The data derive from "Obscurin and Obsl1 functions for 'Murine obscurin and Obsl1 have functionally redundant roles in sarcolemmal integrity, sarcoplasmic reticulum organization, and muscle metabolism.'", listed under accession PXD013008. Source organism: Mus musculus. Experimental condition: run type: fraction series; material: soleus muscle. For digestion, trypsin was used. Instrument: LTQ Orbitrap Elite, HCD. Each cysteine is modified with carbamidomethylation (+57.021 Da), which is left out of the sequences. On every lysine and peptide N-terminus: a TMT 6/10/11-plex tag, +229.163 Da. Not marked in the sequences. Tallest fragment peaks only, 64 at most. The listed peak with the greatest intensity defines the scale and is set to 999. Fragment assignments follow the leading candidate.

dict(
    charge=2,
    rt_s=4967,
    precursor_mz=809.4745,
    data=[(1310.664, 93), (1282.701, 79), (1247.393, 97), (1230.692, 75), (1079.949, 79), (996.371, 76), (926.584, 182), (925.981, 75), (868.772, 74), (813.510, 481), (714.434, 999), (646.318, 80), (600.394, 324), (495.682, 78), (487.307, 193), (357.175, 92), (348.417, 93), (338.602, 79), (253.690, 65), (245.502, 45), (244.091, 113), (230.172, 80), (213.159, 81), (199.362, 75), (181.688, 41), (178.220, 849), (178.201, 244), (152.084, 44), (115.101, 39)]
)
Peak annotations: 487.31 is b(3) +VSA, 600.39 is b(4) +L, 714.43 is b(5) +N, 813.51 is b(6) +V, 926.58 is b(7) +L, 213.16 is int. VL, 244.09 is int. QD, 357.18 is int. LQD, 230.17 is whole tag
Top hit: VSALNVLQDLGLF
Estimated probability: 0.80
Runners-up: -